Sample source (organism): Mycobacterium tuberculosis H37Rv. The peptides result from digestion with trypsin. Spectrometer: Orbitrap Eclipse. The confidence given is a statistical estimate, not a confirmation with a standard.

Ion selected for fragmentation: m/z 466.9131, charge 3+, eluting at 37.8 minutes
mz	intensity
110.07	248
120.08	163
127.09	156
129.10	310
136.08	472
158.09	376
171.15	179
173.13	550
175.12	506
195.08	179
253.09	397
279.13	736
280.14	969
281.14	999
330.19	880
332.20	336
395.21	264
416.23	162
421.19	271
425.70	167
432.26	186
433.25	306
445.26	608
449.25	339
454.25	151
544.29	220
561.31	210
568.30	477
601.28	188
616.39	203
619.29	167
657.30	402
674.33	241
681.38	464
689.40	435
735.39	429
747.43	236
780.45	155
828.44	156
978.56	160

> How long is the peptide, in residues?
The peptide has 13 residues.

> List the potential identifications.
HDPAPTVLNAHAR
Match confidence: secure

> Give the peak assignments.
175.12 y(1)
454.25 y(4)
568.30 y(5)
681.38 y(6)
780.45 y(7)
978.56 y(9)
253.09 b(2)
421.19 b(4)
619.29 b(6)
416.23 b(8)²⁺
158.09 y(1)-NH3
601.28 b(6)-H2O
110.07 immonium H

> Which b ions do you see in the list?
b2, b4, b6 and b8.

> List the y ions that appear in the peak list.
y1, y4, y5, y6, y7 and y9.

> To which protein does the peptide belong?
Probable oxalyl-CoA decarboxylase OxcA (oxcA, O53639), residues 501 to 513.